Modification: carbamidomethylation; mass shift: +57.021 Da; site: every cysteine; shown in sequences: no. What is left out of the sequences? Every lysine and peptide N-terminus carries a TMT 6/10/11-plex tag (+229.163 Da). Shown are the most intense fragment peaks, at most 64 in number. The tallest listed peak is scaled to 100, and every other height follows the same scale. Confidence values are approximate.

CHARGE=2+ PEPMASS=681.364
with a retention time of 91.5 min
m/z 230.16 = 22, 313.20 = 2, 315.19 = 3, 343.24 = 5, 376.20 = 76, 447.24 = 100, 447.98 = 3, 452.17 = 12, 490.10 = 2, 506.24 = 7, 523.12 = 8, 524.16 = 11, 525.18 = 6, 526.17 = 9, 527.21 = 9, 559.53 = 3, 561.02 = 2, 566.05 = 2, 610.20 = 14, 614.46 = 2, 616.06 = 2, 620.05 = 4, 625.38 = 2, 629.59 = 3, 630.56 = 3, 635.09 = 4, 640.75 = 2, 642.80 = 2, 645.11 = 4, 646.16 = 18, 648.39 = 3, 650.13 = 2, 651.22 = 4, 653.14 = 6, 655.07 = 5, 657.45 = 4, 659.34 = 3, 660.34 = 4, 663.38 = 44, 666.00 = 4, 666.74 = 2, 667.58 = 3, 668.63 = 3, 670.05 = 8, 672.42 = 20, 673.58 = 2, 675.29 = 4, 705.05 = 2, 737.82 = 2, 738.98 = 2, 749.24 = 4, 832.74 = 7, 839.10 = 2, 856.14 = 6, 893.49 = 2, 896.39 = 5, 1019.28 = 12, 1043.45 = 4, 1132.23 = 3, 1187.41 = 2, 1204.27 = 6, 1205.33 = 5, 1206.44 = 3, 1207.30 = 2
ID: LYWGFFSGR [0.90]
Modified residues: only the fixed ones
Elemental formula: C65[13C]4H93N14[15N]O14
Explained intensity: 15%
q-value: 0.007
Protein: Beta-1,3-galactosyltransferase 6 (B3galt6, Q91Z92)
Taxon: Mus musculus
Neutral mass: 1360.713 Da
Annotation: 315.19 a1+; 343.24 b1+; 506.24 b2+; 653.14 y6-NH3+; 670.05 y6+; 672.42 precursor-H2O++; 749.24 b4+; 856.14 y7+; 896.39 b5+; 1019.28 y8+; 1043.45 b6+; 1187.41 b8+

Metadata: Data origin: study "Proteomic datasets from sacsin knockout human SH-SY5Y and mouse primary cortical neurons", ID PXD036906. The sample is from Mus musculus. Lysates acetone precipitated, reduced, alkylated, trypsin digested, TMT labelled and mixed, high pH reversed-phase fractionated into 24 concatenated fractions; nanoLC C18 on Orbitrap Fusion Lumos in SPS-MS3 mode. Digestion: trypsin. Precursors were fragmented using CID. Fragment tolerance: 0.5 m/z.